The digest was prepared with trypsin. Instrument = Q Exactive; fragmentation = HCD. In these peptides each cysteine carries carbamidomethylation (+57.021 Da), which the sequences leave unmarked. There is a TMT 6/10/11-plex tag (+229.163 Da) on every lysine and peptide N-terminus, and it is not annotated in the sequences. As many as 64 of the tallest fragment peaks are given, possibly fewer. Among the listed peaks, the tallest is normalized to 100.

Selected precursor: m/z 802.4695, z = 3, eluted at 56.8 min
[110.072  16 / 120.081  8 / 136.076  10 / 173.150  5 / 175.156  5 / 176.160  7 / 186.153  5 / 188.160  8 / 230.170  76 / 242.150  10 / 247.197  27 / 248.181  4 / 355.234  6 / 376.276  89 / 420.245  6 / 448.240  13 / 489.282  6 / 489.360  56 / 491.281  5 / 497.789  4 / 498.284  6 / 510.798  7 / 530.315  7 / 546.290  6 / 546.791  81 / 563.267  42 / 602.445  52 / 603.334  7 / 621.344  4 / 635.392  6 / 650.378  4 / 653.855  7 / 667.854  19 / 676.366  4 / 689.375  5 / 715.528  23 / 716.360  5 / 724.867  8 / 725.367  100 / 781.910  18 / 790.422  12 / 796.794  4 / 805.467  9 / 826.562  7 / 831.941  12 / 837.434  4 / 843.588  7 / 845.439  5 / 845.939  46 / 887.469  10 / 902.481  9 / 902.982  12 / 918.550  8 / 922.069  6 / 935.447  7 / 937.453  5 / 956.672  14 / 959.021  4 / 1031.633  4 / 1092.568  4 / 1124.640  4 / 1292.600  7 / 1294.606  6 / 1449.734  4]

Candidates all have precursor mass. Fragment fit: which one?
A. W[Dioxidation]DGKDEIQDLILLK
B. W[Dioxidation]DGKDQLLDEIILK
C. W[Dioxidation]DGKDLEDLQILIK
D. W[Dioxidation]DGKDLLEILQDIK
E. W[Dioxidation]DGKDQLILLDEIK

C, sequence W[Dioxidation]DGKDLEDLQILIK. Match counts for b and y ions: 14 for A, 13 for B, 20 for C, 10 for D and 9 for E.

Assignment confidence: 0.90
Ions assigned: y1 at 376.276; y2 at 489.360; y3 at 602.445; y4 at 715.528; y5 at 843.588; y6 at 956.672; y12 2+ at 922.069; b1 at 448.240; b2 at 563.267; b4 2+ at 489.282; b5 at 1092.568; b5 2+ at 546.791; b6 2+ at 603.334; b7 2+ at 667.854; b8 at 1449.734; b8 2+ at 725.367; b9 2+ at 781.910; b10 2+ at 845.939; b11 2+ at 902.481; b12 2+ at 959.021; y5-NH3 at 826.562; b8-H2O 2+ at 716.360; a1 at 420.245; precursor-NH3 3+ at 796.794; int LQ at 242.150; int LQI at 355.234; int DGK at 530.315; cleaved tag at 230.170; b11 2+ isotope at 902.982